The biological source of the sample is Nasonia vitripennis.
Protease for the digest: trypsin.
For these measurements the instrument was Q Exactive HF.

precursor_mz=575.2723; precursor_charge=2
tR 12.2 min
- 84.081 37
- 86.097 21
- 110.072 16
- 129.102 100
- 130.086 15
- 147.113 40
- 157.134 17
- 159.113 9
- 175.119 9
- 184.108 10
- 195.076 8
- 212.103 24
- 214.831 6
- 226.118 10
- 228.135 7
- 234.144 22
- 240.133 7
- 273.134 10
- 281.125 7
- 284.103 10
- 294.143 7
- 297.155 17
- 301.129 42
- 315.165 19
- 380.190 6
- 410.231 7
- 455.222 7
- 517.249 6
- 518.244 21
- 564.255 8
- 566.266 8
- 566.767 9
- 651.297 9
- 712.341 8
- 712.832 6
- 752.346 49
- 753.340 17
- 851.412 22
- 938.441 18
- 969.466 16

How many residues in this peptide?
It has 12 residues.

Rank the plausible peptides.
NPSVTSSAGDSK [0.99]

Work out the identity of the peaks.
ion	m/z
y1	147.113
y2	234.144
y6	564.255
y7	651.297
y8	752.346
y9	851.412
y10	938.441
y11 2+	518.244
b2	212.103
y1-H2O	129.102
y1-NH3	130.086
b2-NH3	195.076
b3-H2O	281.125
b4-H2O	380.190
a2	184.108
prec-H2O 2+	566.266
prec-NH3 2+	566.767
immonium K-NH3	84.081